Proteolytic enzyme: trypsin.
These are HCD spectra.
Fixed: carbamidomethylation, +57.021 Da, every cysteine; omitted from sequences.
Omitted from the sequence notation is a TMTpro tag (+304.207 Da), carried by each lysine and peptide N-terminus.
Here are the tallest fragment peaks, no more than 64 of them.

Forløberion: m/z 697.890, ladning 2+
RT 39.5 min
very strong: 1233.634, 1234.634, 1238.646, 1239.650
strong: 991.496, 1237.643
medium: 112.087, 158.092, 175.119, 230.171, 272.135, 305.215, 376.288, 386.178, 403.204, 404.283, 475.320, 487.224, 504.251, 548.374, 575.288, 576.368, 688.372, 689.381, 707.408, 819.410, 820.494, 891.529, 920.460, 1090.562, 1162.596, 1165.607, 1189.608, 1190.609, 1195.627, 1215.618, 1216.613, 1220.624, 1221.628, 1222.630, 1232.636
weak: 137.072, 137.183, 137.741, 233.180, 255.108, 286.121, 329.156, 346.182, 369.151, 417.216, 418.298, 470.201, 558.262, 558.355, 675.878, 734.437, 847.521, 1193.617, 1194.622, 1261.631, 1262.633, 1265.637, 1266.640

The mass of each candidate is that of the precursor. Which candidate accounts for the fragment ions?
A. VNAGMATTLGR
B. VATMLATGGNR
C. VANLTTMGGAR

B
Matches (b and y ions) = 3 for A, 15 for B and 5 for C.

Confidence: almost certain, 99%
Fragment assignments:
Imm-R-NH3: 112.09
y1-NH3: 158.09
y1: 175.12
y2-NH3: 272.14
intact tag: 305.22
y3-NH3: 329.16
y3: 346.18
a1: 376.29
y4-NH3: 386.18
y4: 403.20
b1: 404.28
internal-ATML: 417.22
b2: 475.32
y5-NH3: 487.22
y5: 504.25
a3: 548.37
y6-NH3: 558.26
b3-H2O: 558.36
y6: 575.29
b3: 576.37
y7: 688.37
parent-NH3++: 689.38
b4: 707.41
y8: 819.41
b5: 820.49
b6: 891.53
y9: 920.46
y10: 991.50